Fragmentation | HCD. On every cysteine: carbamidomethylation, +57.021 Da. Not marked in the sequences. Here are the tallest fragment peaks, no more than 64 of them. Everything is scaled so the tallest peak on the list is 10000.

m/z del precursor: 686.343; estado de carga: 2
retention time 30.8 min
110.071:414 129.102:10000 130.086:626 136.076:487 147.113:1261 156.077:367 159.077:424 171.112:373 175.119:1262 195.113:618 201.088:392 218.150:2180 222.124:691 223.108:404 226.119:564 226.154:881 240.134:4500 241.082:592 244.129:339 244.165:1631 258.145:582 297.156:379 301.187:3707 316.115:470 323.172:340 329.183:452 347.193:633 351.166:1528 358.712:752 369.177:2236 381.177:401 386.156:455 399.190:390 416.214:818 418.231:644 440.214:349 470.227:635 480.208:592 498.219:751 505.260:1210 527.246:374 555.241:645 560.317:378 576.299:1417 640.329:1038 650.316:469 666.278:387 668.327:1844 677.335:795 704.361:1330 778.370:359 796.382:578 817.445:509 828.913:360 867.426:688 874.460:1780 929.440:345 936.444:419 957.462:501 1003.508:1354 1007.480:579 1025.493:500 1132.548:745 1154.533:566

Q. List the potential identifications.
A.
  (pyro)-QKEEGLQASAEKA, 99%

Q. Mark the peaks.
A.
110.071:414[unknown] 129.102:10000[unknown] 130.086:626[unknown] 136.076:487[unknown] 147.113:1261[unknown] 156.077:367[unknown] 159.077:424[internal AS] 171.112:373[internal GL] 175.119:1262[unknown] 195.113:618[unknown] 201.088:392[internal AE] 218.150:2180[y2] 222.124:691[b2-H2O] 223.108:404[b2-NH3] 226.119:564[unknown] 226.154:881[unknown] 240.134:4500[b2] 241.082:592[unknown] 244.129:339[unknown] 244.165:1631[unknown] 258.145:582[internal KE] 297.156:379[unknown] 301.187:3707[unknown] 316.115:470[internal EEG] 323.172:340[unknown] 329.183:452[y3-H2O] 347.193:633[y3] 351.166:1528[b3-H2O] 358.712:752[unknown] 369.177:2236[b3] 381.177:401[unknown] 386.156:455[unknown] 399.190:390[unknown] 416.214:818[internal SAEK] 418.231:644[y4] 440.214:349[unknown] 470.227:635[a4] 480.208:592[b4-H2O] 498.219:751[b4] 505.260:1210[y5] 527.246:374[a5] 555.241:645[b5] 560.317:378[unknown] 576.299:1417[y6] 640.329:1038[a6] 650.316:469[b6-H2O] 666.278:387[unknown] 668.327:1844[b6] 677.335:795[parent-H2O 2+] 704.361:1330[y7] 778.370:359[b7-H2O] 796.382:578[b7] 817.445:509[y8] 828.913:360[unknown] 867.426:688[b8] 874.460:1780[y9] 929.440:345[unknown] 936.444:419[b9-H2O] 957.462:501[unknown] 1003.508:1354[y10] 1007.480:579[b10-H2O] 1025.493:500[b10] 1132.548:745[y11] 1154.533:566[b11]

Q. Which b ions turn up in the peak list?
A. b2, b3, b4, b5, b6, b7, b8, b10 and b11.

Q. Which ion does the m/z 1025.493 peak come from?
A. The signal at m/z 1025.493 is annotated b10: the first 10 residues (QKEEGLQASA), charge 1+.

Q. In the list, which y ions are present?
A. y2, y3, y4, y5, y6, y7, y8, y9, y10 and y11.

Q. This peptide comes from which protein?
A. Ankyrin-2 (ANK2, Q01484), residues 1714 to 1726.